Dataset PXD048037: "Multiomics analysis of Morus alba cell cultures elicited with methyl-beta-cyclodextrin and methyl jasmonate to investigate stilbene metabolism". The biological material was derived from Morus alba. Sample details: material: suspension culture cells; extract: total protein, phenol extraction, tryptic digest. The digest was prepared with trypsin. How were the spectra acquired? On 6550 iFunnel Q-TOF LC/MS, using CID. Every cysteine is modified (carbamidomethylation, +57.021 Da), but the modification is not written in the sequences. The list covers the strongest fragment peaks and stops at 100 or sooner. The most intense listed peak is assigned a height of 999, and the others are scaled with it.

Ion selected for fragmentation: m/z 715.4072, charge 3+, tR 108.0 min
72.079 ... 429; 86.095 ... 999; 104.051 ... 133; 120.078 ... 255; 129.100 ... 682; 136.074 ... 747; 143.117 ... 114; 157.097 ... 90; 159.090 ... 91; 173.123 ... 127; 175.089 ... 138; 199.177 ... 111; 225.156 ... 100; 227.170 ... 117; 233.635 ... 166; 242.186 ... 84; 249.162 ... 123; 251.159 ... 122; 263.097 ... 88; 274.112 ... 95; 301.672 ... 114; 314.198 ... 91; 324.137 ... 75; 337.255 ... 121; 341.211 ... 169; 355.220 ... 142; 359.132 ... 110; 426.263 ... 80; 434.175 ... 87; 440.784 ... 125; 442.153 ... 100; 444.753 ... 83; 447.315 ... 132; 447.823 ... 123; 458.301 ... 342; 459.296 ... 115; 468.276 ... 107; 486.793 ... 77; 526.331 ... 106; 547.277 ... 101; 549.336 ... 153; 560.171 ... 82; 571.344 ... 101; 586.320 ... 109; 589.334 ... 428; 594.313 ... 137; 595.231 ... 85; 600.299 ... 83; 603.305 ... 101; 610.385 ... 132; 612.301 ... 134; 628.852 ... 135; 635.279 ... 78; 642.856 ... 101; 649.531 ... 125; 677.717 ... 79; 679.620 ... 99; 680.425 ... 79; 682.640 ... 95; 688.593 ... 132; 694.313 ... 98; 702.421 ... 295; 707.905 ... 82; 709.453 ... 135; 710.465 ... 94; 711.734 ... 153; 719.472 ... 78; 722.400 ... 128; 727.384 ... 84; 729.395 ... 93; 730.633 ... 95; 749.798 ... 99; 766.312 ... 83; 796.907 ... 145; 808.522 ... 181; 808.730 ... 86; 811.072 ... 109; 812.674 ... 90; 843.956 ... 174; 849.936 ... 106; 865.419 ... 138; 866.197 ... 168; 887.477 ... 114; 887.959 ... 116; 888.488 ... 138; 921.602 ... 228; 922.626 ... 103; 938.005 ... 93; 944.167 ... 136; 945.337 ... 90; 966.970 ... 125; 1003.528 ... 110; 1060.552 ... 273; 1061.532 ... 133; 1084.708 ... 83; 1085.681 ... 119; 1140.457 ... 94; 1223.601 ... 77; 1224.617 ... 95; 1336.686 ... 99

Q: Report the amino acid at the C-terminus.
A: K, lysine.

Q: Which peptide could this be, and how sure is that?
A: IKPSLVAVLYGDWIMPLTK
Estimated probability: 90%

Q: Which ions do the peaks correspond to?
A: immonium V at 72.079 | immonium L/I at 86.095 | immonium M at 104.051 | y1-H2O at 129.100 | immonium Y at 136.074 | immonium W at 159.090 | b2-NH3 at 225.156 | b2 at 242.186 | internal GDW at 359.132 | b4 at 426.263 | y7++ at 444.753 | y4 at 458.301 | internal PSLVA at 468.276 | b11++ at 571.344 | y5 at 589.334 | y10-H2O++ at 603.305 | y10++ at 612.301 | b12++ at 628.852 | y6 at 702.421 | b7 at 709.453 | b8 at 808.522 | b15++ at 843.956 | y7 at 888.488 | b9 at 921.602 | y8 at 1003.528 | y9 at 1060.552 | y10 at 1223.601 | y11 at 1336.686